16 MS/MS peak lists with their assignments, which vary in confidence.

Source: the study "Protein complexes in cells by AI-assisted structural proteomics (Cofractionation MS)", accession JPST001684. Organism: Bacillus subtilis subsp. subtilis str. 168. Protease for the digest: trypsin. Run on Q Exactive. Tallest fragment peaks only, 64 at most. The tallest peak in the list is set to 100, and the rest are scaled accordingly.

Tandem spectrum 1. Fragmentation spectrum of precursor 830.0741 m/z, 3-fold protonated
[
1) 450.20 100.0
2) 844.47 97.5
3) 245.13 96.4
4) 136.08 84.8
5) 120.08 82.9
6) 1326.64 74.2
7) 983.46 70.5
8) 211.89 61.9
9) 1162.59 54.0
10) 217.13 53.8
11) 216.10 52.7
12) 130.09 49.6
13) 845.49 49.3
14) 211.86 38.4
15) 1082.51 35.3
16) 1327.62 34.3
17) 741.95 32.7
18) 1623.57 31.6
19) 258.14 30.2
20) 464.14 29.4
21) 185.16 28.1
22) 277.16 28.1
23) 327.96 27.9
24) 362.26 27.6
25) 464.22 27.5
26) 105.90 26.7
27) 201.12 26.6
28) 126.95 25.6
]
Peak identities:
- 120.08: immonium F
- 130.09: y1-NH3
- 136.08: immonium Y
- 201.12: b2
- 216.10: internal SGA
- 217.13: internal PF-CO
- 245.13: internal PF
- 258.14: b3
- 450.20: y3
- 983.46: y7
- 1082.51: y8
- 1162.59: b12
- 1326.64: y10
Candidate: ISGAVGTYANIDPFVE[+14.0157]QYVC[+71.0371]EK
Confidence: doubtful
Competing matches: ISGAVGTYANIDPFVEQYVC[+71.0371]E[+14.0157]K (doubtful)

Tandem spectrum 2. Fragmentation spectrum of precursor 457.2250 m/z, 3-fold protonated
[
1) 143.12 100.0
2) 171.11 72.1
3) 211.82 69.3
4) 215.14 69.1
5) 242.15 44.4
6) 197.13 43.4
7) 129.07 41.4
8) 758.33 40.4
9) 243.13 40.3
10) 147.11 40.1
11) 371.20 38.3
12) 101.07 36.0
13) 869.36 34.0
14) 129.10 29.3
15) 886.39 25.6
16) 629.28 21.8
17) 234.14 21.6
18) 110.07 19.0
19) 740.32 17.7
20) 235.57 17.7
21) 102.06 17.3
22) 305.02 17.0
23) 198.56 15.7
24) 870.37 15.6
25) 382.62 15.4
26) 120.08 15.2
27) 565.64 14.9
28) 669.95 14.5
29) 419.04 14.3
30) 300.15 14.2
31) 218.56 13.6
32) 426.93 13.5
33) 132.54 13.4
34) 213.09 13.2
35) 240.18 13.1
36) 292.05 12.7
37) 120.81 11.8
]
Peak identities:
- 101.07: a2
- 102.06: immonium E
- 110.07: immonium H
- 129.07: b2
- 129.10: y1-H2O
- 147.11: y1
- 234.14: y2
- 242.15: b3
- 300.15: internal GLE
- 371.20: b4
- 629.28: y5
- 740.32: y6-H2O
- 758.33: y6
- 869.36: y7-NH3
- 886.39: y7
Candidate: AGLELQEE[Methyl]DHSK
Confidence: tentative
Competing matches: AGLELQEED[Methyl]HSK (doubtful); AGLELQE[Methyl]EDHSK (doubtful)
Taxon: Bacillus subtilis

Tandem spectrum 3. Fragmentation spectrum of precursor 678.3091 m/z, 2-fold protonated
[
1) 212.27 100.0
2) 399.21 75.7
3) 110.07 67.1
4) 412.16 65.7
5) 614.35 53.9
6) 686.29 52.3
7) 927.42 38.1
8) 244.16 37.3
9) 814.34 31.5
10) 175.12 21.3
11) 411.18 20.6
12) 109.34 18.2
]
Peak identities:
- 110.07: immonium H
- 175.12: y1
- 399.21: y3
- 411.18: b3-H2O
- 412.16: b3-NH3
- 686.29: y6
- 814.34: y7
- 927.42: y8
Candidate: QYHLQN[Deamidated]GDHSR
Confidence: fairly confident
Calculated mass: 1354.6014 Da
Backbone bonds with an ion: 5 of 10
Taxon: Bacillus subtilis
Residues the ladder does not order: Q1-H3, N6-D8, H9-S10

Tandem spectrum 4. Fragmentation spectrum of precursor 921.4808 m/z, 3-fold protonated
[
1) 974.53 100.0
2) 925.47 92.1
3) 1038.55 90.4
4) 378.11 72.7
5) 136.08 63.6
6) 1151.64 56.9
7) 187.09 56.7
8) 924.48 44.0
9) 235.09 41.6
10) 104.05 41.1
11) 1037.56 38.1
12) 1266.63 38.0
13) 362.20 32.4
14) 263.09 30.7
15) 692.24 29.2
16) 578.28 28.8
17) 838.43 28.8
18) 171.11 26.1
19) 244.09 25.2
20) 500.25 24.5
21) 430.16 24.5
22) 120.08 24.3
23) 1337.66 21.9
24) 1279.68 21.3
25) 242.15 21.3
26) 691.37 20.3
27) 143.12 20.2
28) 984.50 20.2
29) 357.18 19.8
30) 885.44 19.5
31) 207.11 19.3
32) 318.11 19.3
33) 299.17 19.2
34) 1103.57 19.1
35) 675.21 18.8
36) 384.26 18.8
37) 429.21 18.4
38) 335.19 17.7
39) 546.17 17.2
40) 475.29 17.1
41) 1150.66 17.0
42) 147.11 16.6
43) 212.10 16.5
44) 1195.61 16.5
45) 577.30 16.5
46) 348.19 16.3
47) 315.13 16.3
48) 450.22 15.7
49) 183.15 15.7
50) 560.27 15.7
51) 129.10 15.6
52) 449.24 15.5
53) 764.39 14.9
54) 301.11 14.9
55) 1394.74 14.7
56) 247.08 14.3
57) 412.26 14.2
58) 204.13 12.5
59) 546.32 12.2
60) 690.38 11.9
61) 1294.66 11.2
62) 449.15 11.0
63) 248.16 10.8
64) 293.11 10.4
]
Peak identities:
- 129.10: y1-H2O
- 136.08: immonium Y
- 143.12: a2
- 147.11: y1
- 171.11: b2
- 204.13: y2
- 242.15: b3
- 299.17: b4
- 348.19: internal IAY
- 357.18: internal EQV
- 362.20: y4
- 384.26: a5
- 412.26: b5
- 429.21: internal PIW[Dioxidation]
- 475.29: y5
- 500.25: internal PIW[Dioxidation]A
- 546.32: y6
- 764.39: y7
- 885.44: b9
- 974.53: y9
- 984.50: b10
- 1103.57: y10
- 1195.61: b13-H2O
- 1266.63: y11
- 1294.66: b14-H2O
- 1337.66: y12
Candidate: GLAGLSEEQVAASVIAYEPIW[Dioxidation]AIGTGK
Confidence: fairly confident
Calculated mass: 2761.4174 Da
Backbone bonds with an ion: 16 of 26
Taxon: Bacillus subtilis
Residues the ladder does not order: G1-L2, S6-Q9, A11-I15, P19-I20, G24-T25

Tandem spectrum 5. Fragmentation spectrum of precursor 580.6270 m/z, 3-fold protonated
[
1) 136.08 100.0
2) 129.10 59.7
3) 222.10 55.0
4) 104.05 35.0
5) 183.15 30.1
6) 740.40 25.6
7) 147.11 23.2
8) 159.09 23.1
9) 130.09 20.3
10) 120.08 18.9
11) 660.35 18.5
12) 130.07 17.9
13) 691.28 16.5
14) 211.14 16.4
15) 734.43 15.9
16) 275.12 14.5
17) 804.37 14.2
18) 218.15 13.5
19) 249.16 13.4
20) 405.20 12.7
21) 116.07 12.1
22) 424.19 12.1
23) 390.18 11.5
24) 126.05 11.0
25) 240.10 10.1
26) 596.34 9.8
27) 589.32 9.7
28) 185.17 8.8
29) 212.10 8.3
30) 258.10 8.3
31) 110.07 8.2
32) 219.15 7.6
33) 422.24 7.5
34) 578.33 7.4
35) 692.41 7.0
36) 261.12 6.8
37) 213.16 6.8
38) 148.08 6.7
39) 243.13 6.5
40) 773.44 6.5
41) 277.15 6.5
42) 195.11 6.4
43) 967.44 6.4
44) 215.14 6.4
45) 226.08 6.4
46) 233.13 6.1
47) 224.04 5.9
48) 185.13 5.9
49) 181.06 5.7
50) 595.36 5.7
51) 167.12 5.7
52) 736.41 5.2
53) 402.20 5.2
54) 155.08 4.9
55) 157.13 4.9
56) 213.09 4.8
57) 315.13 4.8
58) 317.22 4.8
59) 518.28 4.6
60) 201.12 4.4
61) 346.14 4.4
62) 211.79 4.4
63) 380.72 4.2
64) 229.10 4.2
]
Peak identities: no assignments
Candidate: none found

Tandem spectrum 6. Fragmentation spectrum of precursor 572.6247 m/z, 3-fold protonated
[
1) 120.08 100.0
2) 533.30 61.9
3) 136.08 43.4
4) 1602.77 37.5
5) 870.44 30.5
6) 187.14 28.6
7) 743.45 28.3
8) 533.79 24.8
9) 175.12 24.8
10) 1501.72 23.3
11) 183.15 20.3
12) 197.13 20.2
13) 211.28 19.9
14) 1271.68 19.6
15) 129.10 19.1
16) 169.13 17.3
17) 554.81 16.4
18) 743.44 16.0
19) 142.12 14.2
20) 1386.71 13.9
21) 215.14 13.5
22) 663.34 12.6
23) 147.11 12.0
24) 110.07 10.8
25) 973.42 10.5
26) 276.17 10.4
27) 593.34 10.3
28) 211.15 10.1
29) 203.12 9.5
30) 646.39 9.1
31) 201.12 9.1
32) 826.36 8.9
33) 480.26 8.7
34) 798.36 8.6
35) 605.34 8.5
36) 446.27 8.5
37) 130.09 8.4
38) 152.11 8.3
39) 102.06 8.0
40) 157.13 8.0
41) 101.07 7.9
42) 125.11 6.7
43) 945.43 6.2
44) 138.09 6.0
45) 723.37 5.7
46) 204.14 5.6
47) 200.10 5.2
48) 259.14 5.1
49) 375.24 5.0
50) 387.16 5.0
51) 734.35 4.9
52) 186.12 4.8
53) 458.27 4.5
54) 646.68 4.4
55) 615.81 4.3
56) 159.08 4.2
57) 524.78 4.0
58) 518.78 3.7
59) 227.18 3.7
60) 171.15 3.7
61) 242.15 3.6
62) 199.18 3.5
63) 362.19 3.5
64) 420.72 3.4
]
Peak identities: no assignments
Candidate: unknown

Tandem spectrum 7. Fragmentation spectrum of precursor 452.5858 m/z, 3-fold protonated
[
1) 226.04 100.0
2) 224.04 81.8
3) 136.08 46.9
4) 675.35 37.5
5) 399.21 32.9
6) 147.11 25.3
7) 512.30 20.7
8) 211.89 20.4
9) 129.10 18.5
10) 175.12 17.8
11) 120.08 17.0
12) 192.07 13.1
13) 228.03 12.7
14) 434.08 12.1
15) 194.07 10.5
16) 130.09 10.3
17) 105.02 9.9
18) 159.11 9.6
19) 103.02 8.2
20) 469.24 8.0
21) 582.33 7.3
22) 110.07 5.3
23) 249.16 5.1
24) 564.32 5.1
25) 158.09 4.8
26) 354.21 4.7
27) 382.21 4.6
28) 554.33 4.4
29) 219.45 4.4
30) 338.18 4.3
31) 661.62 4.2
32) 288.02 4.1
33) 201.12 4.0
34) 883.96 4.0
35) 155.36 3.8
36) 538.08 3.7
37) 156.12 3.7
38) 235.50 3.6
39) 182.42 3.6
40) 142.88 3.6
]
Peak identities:
- 110.07: immonium H
- 136.08: immonium Y
- 158.09: y1-NH3
- 175.12: y1
- 338.18: y5 2+
- 354.21: a4
- 382.21: b4
- 399.21: y3
- 469.24: b5
- 512.30: y4
- 554.33: a6
- 564.32: b6-H2O
- 582.33: b6
- 675.35: y5
Candidate: KN[Ammonia-loss]GVSIVYISHR
Confidence: leaning

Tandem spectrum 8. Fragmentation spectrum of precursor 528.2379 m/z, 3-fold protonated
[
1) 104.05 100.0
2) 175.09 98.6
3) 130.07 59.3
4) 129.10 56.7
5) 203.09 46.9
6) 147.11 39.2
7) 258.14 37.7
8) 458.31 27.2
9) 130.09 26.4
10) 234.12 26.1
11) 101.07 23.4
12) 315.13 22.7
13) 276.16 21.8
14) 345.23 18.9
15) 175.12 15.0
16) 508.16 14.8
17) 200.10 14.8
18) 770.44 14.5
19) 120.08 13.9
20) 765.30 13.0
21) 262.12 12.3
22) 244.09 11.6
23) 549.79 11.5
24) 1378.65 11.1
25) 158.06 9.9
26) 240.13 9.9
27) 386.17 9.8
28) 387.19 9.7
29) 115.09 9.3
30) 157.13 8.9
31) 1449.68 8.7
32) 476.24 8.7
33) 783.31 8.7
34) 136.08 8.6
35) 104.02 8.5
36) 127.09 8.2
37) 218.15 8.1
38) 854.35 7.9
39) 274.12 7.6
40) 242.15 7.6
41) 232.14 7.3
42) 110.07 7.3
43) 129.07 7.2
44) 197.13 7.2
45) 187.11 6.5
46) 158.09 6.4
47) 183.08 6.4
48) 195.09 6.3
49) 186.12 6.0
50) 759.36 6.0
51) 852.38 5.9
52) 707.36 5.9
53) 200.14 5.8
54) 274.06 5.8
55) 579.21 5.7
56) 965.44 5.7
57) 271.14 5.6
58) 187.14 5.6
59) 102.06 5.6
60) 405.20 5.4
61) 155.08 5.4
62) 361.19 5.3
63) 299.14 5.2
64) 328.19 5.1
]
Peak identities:
- 101.07: immonium Q
- 102.06: immonium E
- 104.05: immonium M
- 127.09: internal GP-CO
- 129.07: internal AG
- 129.10: y1-H2O
- 130.07: y2-NH3 2+
- 130.09: y1-NH3
- 147.11: y1
- 155.08: internal GP
- 175.09: a2
- 200.10: internal AQ
- 203.09: b2
- 242.15: internal LAG
- 244.09: internal QD
- 258.14: y2-H2O
- 271.14: internal AAQ
- 274.12: b3
- 276.16: y2
- 315.13: internal AQD
- 386.17: internal AAQD
- 387.19: y3-H2O
- 405.20: y3
- 476.24: y4
- 765.30: y7-H2O
- 783.31: y7
- 854.35: y8
Candidate: MAAQDVLAGPEAEEK plus an aluminium ion in place of three protons (+23.958 Da), site not determined
Confidence: fairly confident
Taxon: Bacillus subtilis

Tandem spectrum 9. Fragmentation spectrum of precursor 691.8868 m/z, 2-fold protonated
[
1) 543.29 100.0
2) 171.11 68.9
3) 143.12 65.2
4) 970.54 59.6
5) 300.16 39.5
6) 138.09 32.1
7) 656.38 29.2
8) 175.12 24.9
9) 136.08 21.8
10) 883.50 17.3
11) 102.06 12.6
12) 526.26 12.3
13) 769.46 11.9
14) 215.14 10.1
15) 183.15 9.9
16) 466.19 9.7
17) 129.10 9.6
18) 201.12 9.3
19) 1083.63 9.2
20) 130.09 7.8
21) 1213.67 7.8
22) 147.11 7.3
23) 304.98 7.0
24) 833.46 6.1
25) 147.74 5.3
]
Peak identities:
- 102.06: immonium E
- 143.12: a2
- 171.11: b2
- 175.12: y1
- 201.12: internal IS
- 300.16: b3
- 526.26: y4-NH3
- 543.29: y4
- 656.38: y5
- 769.46: y6
- 883.50: y7
- 970.54: y8
- 1083.63: y9
Candidate: GIEISNLLPE[Methyl]QR
Confidence: fairly confident
Calculated mass: 1381.7565 Da
Backbone bonds with an ion: 8 of 11
Taxon: Bacillus subtilis
Residues the ladder does not order: G1-I2, P9-Q11

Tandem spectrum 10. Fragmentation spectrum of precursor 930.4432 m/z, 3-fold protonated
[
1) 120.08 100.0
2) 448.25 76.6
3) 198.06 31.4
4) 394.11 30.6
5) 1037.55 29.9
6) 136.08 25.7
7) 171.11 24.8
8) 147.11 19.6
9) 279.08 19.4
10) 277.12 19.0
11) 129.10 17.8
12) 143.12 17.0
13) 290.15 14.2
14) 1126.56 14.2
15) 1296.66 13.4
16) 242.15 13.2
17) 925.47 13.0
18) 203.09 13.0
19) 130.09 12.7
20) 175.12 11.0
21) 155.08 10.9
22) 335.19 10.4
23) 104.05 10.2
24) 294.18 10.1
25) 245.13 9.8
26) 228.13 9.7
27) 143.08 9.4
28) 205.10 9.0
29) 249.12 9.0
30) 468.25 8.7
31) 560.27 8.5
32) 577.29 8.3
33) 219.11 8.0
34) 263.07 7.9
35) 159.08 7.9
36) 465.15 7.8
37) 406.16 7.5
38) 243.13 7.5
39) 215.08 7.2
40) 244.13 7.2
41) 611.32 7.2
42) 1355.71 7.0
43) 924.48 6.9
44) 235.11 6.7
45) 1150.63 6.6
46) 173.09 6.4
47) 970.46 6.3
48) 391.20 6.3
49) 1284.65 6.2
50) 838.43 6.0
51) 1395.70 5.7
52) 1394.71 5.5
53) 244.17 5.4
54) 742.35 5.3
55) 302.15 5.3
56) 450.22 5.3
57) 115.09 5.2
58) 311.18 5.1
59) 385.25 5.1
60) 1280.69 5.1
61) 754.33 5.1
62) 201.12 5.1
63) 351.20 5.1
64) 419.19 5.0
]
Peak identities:
- 104.05: immonium M
- 115.09: a2
- 120.08: immonium F
- 129.10: y1-H2O
- 130.09: y1-NH3
- 136.08: immonium Y
- 143.08: b2
- 147.11: y1
- 290.15: b3
- 294.18: y2
- 302.15: internal PGF
- 351.20: y3
- 391.20: a4
- 406.16: internal FEE
- 419.19: b4
- 448.25: y4
- 611.32: y5
- 742.35: y6
- 970.46: y8
Candidate: AAFEEAAADMGGRAEVEIEVMYPGFK as its M+1 isotope
Confidence: fairly confident
Calculated mass: 2787.2884 Da
Backbone bonds with an ion: 10 of 25
Taxon: Bacillus subtilis
Residues the ladder does not order: E5-I18, E19-V20

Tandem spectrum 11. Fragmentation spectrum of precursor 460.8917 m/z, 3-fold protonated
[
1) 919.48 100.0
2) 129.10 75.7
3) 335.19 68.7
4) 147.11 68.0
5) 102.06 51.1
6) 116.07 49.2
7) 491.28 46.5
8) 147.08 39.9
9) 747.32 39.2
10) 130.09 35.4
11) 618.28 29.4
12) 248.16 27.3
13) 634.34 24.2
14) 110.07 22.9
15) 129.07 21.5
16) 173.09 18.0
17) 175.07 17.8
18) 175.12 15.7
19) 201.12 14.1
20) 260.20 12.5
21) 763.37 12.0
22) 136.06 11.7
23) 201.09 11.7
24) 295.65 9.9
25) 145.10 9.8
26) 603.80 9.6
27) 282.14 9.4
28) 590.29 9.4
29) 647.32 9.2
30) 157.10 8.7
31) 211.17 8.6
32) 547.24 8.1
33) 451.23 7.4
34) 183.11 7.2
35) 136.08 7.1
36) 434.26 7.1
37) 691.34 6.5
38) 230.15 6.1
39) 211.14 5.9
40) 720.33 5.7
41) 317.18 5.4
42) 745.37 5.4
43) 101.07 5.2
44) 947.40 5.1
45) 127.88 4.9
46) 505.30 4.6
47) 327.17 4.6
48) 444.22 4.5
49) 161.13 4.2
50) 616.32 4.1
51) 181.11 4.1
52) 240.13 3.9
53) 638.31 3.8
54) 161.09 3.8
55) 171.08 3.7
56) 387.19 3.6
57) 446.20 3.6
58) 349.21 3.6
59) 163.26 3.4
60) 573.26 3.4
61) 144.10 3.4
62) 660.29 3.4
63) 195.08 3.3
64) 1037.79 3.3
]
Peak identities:
- 102.06: immonium E
- 116.07: y2-NH3 2+
- 129.10: y1-H2O
- 130.09: y1-NH3
- 145.10: internal TA-CO
- 147.08: a2
- 147.11: y1
- 157.10: internal GV
- 173.09: internal TA
- 175.07: b2
- 201.09: internal AE
- 230.15: y2-H2O
- 248.16: y2
- 317.18: y3-H2O
- 335.19: y3
- 434.26: y4
- 444.22: internal DRTA
- 446.20: b4
- 491.28: y5
- 547.24: b5
- 590.29: a6
- 603.80: y11 2+
- 616.32: y6-H2O
- 618.28: b6
- 634.34: y6
- 638.31: y12-H2O 2+
- 647.32: y12 2+
- 745.37: y7-H2O
- 747.32: b7
- 763.37: y7
- 947.40: b9
Candidate: SSDRTAEE[Methyl]GVSTK
Confidence: fairly confident
Calculated mass: 1379.6529 Da
Backbone bonds with an ion: 11 of 12
Taxon: Bacillus subtilis
Residues the ladder does not order: D3-R4

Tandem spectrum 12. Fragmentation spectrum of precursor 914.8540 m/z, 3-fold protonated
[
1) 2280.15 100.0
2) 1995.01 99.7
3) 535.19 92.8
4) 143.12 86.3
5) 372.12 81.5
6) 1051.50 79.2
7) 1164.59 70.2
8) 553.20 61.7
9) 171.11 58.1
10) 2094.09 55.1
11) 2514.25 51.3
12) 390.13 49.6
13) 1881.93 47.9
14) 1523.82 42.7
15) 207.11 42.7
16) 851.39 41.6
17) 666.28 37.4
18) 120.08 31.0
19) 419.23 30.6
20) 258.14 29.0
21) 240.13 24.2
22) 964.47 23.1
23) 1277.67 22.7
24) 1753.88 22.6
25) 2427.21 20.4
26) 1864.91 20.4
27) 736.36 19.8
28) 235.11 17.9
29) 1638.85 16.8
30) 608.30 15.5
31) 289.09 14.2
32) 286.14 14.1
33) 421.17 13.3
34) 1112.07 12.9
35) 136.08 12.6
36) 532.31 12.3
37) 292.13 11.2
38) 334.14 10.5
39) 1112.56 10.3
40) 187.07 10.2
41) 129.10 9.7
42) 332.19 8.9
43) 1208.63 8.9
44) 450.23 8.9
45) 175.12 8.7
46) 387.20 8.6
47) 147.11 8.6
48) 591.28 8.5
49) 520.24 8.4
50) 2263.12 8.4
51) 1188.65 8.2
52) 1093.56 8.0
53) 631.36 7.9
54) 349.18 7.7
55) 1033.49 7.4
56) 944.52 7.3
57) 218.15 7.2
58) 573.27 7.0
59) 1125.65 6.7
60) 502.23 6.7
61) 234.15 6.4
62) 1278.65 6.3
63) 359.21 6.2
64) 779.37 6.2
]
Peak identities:
- 120.08: immonium F
- 129.10: y1-H2O
- 147.11: y1
- 234.15: y2
- 1093.56: y10
- 1125.65: b11
- 1188.65: y11-H2O
Candidate: KAEIIAVGSE[Methyl]LLLGQIANTNAQFISK
Confidence: doubtful
Competing matches: KAE[Methyl]IIAVGSELLLGQIANTNAQFISK (doubtful); K[Methyl]AEIIAVGSELLLGQIANTNAQFISK (doubtful)

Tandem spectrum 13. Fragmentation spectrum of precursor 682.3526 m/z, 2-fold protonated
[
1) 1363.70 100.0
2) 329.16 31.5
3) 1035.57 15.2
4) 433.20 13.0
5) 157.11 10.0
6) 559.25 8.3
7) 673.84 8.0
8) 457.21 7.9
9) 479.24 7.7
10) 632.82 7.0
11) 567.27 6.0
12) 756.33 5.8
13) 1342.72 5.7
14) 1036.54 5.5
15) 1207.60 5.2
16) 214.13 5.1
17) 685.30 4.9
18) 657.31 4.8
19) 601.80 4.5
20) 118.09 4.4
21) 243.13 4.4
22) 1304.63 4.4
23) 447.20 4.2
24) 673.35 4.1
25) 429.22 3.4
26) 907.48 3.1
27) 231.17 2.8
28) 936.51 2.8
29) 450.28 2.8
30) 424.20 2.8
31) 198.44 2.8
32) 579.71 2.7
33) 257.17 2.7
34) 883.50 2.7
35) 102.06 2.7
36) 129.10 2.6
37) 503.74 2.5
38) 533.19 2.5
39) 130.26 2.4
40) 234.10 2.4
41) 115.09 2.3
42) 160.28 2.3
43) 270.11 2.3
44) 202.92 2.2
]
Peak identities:
- 118.09: y1
- 214.13: b2
- 231.17: y2
- 329.16: b3
- 429.22: a5
- 457.21: b5
- 567.27: b11 2+
- 673.35: p-H2O 2+
- 673.84: p-NH3 2+
- 756.33: b8
- 1035.57: y10
- 1207.60: y12
- 1363.70: p
Candidate: RGDGAPMAIIELV, carrying a sodium ion in place of a proton (+21.982 Da) at an undetermined site
Confidence: fairly confident
Taxon: Bacillus subtilis

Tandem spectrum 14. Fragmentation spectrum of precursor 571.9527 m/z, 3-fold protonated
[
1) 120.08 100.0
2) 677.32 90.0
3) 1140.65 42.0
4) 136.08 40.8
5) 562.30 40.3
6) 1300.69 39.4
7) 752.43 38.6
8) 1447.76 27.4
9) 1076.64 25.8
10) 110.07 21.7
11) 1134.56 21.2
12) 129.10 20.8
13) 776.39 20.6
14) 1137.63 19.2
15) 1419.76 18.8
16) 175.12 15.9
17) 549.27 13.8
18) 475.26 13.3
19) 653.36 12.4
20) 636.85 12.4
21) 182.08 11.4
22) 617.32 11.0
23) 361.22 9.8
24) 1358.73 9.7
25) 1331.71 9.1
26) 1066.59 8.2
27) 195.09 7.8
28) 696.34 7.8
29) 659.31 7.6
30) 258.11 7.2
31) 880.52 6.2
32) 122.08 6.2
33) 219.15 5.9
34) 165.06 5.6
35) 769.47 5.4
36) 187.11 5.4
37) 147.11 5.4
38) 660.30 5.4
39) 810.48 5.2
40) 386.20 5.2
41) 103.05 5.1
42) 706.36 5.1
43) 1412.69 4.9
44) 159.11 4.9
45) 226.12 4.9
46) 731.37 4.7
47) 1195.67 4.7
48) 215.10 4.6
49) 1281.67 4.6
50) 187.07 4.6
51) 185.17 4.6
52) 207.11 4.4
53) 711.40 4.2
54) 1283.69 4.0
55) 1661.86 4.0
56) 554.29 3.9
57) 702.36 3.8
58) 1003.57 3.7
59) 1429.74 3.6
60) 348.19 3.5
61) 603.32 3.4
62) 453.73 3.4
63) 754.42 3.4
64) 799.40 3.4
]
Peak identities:
- 110.07: immonium H
- 136.08: immonium Y
- 182.08: y1
- 453.73: b8 2+
- 617.32: b11 2+
- 677.32: y6-H2O
- 731.37: b13 2+
- 1134.56: b10
Candidate: LTGRDPEHIDVVEAY
Confidence: leaning

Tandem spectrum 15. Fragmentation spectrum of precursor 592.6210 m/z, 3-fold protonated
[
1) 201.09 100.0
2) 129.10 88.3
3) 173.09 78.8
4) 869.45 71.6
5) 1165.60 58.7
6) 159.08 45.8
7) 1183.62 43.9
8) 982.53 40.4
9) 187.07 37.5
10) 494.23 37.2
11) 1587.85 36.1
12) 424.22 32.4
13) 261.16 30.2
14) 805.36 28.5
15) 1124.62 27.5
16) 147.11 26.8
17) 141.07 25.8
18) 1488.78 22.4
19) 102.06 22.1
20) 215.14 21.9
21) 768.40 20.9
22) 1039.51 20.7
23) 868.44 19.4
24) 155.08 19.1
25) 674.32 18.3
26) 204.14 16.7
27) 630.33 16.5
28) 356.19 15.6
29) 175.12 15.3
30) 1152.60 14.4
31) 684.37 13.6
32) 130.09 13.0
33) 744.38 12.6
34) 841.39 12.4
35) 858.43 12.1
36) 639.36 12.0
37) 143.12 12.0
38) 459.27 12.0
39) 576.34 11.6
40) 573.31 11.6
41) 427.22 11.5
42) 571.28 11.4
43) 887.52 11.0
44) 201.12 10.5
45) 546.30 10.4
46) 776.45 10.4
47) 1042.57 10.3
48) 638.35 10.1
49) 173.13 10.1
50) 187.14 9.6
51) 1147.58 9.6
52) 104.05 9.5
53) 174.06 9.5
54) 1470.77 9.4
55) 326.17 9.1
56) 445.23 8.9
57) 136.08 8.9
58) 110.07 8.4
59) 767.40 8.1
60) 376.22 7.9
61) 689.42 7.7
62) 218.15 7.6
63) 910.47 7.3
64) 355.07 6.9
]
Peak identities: no assignments
Candidate: no peptide assigned

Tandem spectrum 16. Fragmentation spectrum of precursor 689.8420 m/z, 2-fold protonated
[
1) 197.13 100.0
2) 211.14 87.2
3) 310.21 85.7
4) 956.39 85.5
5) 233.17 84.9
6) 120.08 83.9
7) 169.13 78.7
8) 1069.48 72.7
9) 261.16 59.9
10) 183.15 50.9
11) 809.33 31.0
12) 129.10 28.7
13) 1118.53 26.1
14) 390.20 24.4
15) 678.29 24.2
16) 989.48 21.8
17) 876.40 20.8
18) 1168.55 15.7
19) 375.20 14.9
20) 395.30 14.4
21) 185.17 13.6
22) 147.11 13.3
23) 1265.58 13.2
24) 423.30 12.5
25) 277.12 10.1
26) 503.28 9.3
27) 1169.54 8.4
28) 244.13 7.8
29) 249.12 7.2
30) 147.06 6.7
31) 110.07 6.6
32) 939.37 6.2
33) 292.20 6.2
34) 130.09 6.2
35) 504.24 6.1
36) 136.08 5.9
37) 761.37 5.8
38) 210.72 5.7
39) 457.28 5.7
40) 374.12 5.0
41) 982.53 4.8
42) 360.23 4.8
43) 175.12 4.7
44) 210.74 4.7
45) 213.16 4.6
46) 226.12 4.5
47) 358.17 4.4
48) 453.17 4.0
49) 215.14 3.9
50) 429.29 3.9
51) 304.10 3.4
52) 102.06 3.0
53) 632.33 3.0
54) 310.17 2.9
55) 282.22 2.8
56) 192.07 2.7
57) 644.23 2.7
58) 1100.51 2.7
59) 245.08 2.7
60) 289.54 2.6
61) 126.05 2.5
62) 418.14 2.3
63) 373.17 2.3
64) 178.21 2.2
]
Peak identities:
- 102.06: immonium E
- 120.08: immonium F
- 129.10: y1-H2O
- 130.09: y1-NH3
- 147.11: y1
- 233.17: a2
- 261.16: b2
- 373.17: y3-NH3
- 374.12: internal DEE
- 390.20: b3
- 503.28: b4
- 632.33: y5
- 761.37: y6
- 876.40: b7
- 989.48: b8
- 1100.51: y9-H2O
- 1118.53: y9
- 1265.58: y10
Candidate: LFEIDEELNEK
Confidence: fairly confident
Calculated mass: 1377.6664 Da
Backbone bonds with an ion: 9 of 10
Residues the ladder does not order: N9-E10